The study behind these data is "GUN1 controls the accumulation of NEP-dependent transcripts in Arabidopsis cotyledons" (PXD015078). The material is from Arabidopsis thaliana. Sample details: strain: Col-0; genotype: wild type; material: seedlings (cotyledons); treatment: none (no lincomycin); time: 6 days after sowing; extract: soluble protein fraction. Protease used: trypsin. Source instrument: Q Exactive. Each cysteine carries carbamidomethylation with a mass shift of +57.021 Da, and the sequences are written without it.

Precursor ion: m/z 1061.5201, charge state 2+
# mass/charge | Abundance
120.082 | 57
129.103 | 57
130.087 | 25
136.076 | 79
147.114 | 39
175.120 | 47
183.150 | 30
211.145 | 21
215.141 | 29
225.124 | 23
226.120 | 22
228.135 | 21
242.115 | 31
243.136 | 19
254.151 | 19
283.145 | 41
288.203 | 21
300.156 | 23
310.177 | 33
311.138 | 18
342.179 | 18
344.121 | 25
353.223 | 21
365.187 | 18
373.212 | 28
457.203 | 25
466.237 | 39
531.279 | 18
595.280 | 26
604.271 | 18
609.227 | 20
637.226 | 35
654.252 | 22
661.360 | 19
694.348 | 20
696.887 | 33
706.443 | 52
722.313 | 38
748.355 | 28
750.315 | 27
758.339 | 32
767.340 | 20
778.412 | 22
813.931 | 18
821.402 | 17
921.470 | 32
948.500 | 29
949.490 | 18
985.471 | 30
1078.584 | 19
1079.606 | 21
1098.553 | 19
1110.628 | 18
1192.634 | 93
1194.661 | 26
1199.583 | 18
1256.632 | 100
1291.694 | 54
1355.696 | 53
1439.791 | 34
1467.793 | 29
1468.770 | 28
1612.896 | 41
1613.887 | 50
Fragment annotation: y1 at 147.114 | y3 at 365.187 | y4 at 466.237 | y5 at 595.280 | y6 at 758.339 | y8 at 985.471 | y9 at 1098.553 | y10 at 1199.583 | y11 at 1256.632 | y12 at 1355.696 | y13 at 1468.770 | b2 at 311.138 | b5 at 654.252 | b6 at 767.340 | y1-H2O at 129.103 | y1-NH3 at 130.087 | y5-CH4SO at 531.279 | y6-CH4SO at 694.348 | y8-CH4SO at 921.470 | y11-CH4SO at 1192.634 | y12-CH4SO at 1291.694 | b5-NH3 at 637.226 | b6-NH3 at 750.315 | a2 at 283.145 | internal NNL at 342.179 | internal DNN at 344.121 | internal DNNL at 457.203 | imm(F) at 120.082 | imm(Y) at 136.076
Candidate sequences: {"YFDNNLVGTINLYETM[Oxidation]AK": 0.99}
Molecular formula: C95H144N22O31S
Intensity explained: 53%
Bond coverage: 12 of 17
Measured neutral mass: 2121.026 Da
Order not shown by the fragments: Y1-F2, D3-N5, N11-L12, M16-A17